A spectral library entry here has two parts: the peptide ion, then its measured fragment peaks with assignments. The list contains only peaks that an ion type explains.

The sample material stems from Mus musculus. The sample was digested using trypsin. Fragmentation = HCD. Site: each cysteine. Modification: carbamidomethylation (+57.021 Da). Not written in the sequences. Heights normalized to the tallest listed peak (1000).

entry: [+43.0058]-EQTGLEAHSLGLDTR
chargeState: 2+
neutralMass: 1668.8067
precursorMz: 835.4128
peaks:
{101.072, 53} "imm. Q"
{110.072, 44} "imm. H"
{173.056, 94} "b1"
{175.119, 52} "y1"
{276.167, 1000} "y2"
{301.114, 146} "b2"
{384.151, 47} "b3-H2O"
{391.194, 93} "y3"
{402.162, 32} "b3"
{441.172, 264} "b4-H2O"
{459.185, 91} "b4"
{561.298, 209} "y5"
{572.269, 44} "b5"
{606.323, 31} "y11++"
{674.383, 154} "y6"
{740.875, 43} "y14-NH3++"
{761.416, 351} "y7"
{826.906, 53} "prec-NH3++"
{898.474, 406} "y8"
{909.412, 44} "b8"
{969.512, 382} "y9"
{996.434, 31} "b9"
{1098.552, 387} "y10"
{1211.633, 42} "y11"
{1268.656, 295} "y12"
{1369.700, 162} "y13"
{1394.655, 52} "b13"
ID confidence: highly likely, 90%

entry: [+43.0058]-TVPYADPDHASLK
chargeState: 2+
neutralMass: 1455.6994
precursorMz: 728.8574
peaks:
{110.072, 75} "imm. H"
{129.102, 54} "y1-H2O"
{136.076, 108} "imm. Y"
{145.061, 146} "b1"
{147.113, 88} "y1"
{173.129, 45} "int SL-CO"
{201.124, 25} "int SL"
{226.118, 246} "b2-H2O"
{233.129, 658} "int PY-CO"
{244.130, 36} "b2"
{261.124, 406} "int PY"
{332.160, 141} "int PYA"
{341.183, 28} "b3"
{347.228, 35} "y3"
{421.183, 41} "int PDHA"
{447.188, 321} "int PYAD"
{508.218, 29} "int PDHAS"
{555.325, 249} "y5"
{558.769, 28} "y10++"
{607.297, 390} "y11++"
{621.301, 35} "int PDHASL"
{749.397, 50} "y7-H2O"
{767.405, 1000} "y7"
{882.433, 262} "y8"
{935.468, 35} "y9-H2O"
{953.470, 514} "y9"
{1116.532, 331} "y10"
{1195.573, 32} "y11-H2O"
{1213.584, 660} "y11"
ID confidence: highly likely, 90%

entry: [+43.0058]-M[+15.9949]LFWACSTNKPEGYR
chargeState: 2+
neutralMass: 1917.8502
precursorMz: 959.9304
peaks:
{120.081, 184} "imm. F"
{159.092, 151} "imm. W"
{175.119, 128} "y1"
{191.049, 840} "b1"
{240.135, 193} "b2-CH4SO"
{276.138, 36} "a2"
{304.132, 1000} "b2"
{334.156, 52} "int FW"
{338.183, 35} "y2"
{387.203, 146} "b3-CH4SO"
{395.205, 164} "y3"
{423.206, 137} "a3"
{451.201, 446} "b3"
{524.247, 36} "y4"
{573.280, 52} "b4-CH4SO"
{606.281, 112} "y10++"
{621.299, 743} "y5"
{637.280, 173} "b4"
{641.794, 68} "y11++"
{708.320, 48} "b5"
{734.836, 123} "y12++"
{735.336, 188} "y12++ isotope"
{749.394, 61} "y6"
{808.371, 129} "y13++"
{863.440, 133} "y7"
{864.912, 58} "y14++"
{927.932, 137} "prec-CH4SO++"
{964.486, 162} "y8"
{1051.516, 343} "y9"
{1211.546, 612} "y10"
{1282.585, 904} "y11"
{1451.638, 57} "y12-NH3"
{1468.662, 663} "y12"
{1615.731, 139} "y13"
ID confidence: highly likely, 90%